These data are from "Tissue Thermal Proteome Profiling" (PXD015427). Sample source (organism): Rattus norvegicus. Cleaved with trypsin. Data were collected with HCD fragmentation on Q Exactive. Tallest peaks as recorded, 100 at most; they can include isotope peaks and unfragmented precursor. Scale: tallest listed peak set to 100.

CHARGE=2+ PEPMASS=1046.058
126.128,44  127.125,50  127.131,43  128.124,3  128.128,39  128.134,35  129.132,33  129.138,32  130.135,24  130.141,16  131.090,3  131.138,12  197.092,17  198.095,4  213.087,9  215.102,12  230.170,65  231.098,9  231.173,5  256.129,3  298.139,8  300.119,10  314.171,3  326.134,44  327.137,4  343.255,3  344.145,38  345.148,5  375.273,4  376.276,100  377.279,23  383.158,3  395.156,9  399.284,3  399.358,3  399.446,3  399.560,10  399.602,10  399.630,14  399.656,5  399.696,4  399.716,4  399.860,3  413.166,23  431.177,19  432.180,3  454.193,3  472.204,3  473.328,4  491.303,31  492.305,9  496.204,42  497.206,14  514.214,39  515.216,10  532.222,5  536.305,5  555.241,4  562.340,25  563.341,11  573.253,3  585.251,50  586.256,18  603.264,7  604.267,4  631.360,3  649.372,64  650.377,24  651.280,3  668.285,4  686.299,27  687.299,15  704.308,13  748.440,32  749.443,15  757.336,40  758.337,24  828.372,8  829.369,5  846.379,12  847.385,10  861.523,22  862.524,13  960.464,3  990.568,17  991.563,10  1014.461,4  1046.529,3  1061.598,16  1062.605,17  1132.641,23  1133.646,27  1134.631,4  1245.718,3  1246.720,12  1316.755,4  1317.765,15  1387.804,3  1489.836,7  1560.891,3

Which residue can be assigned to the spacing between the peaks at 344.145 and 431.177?
The gap comes to 87.032. The residue that fits is serine (S), residue mass 87.032.

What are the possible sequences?
[Acetyl]-ATESTATAAIAAELVSADK[TMT6plex]
Estimated confidence: very high
Runners-up: -

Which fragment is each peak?
reporter ion (126.128), reporter ion (127.125), reporter ion (127.131), reporter ion (128.124), reporter ion (128.128), reporter ion (128.134), reporter ion (129.132), reporter ion (129.138), reporter ion (130.135), reporter ion (130.141), reporter ion (131.138), b2-H2O (197.092), b2-H2O isotope (198.095), int TE-H2O (213.087), b2 (215.102), whole tag (230.170), int TE (231.098), whole tag isotope (231.173), int AEL (314.171), b3-H2O (326.134), b3-H2O isotope (327.137), b3 (344.145), b3 isotope (345.148), y1 (376.276), y1 isotope (377.279), b4-H2O (413.166), b4 (431.177), b4 isotope (432.180), y2 (491.303), y2 isotope (492.305), b5-H2O (514.214), b5-H2O isotope (515.216), b5 (532.222), y3 (562.340), y3 isotope (563.341), b6-H2O (585.251), b6-H2O isotope (586.256), b6 (603.264), b6 isotope (604.267), y4-H2O (631.360), y4 (649.372), y4 isotope (650.377), b7-H2O (686.299), b7-H2O isotope (687.299), b7 (704.308), y5 (748.440), y5 isotope (749.443), b8-H2O (757.336), b8-H2O isotope (758.337), b9-H2O (828.372), b9-H2O isotope (829.369), b9 (846.379), b9 isotope (847.385), y6 (861.523), y6 isotope (862.524), y7 (990.568), y7 isotope (991.563), y8 (1061.598), y8 isotope (1062.605), y9 (1132.641), y9 isotope (1133.646), y10 (1245.718), y11 (1316.755), y12 (1387.804)

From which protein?
Nuclear autoantigenic sperm protein (Nasp, Q66HD3), residues 2 to 20.

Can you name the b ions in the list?
b2, b3, b4, b5, b6, b7 and b9.

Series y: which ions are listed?
y1, y2, y3, y4, y5, y6, y7, y8, y9, y10, y11 and y12.